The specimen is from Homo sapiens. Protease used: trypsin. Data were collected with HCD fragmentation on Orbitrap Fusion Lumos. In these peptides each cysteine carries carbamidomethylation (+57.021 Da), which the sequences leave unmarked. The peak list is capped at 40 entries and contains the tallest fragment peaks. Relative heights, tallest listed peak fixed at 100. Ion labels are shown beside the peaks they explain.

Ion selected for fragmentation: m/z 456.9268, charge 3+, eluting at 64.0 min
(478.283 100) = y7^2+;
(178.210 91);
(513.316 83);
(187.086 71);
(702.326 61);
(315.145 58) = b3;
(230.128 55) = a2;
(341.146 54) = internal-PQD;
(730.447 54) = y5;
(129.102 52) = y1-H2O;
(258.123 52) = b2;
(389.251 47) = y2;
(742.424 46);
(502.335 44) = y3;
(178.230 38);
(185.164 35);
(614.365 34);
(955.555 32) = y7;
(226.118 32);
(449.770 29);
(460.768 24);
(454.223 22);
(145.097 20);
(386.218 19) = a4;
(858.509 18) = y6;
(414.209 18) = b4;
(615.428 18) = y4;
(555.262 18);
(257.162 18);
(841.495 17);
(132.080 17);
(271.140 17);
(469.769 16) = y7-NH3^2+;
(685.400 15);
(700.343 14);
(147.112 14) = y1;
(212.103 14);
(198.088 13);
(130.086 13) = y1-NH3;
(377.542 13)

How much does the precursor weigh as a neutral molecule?
1367.759 Da, found by subtracting 1.00728 from the m/z and multiplying the difference by 3.

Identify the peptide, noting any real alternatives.
AWGVPQDLIK[GG]K [0.99]